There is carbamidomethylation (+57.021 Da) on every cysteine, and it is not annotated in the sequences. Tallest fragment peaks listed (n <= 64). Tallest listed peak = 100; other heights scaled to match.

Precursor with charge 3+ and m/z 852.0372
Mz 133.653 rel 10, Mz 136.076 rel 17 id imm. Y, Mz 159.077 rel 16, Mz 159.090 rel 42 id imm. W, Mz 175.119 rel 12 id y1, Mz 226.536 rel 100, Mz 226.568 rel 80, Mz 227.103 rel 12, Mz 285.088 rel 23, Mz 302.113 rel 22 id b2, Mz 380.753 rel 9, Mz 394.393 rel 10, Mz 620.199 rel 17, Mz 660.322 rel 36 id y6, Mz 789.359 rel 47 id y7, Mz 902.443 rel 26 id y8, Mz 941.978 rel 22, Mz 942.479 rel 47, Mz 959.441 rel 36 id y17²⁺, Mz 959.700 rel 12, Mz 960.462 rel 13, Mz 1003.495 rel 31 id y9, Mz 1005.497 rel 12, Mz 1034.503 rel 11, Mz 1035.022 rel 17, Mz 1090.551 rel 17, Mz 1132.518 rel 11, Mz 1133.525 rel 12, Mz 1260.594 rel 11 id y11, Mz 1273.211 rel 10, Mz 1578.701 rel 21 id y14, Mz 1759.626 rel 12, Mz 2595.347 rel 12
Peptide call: WDYGDPELGTCQETIEGGSHFR
Confidence: fairly confident
Alternatives: none in contention
Theoretical neutral mass: 2553.0867 Da
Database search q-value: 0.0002
Neutral mass: 2553.090 Da
Order not shown by the fragments: W1-D2, Y3-D5, P6-L8, G9-C11, Q12-E13, G17-F21

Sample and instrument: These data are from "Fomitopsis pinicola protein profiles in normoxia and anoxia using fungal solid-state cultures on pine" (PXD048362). The sample material stems from Fomitopsis pinicola. Protease for the digest: trypsin. MS instrument: Orbitrap Exploris 480.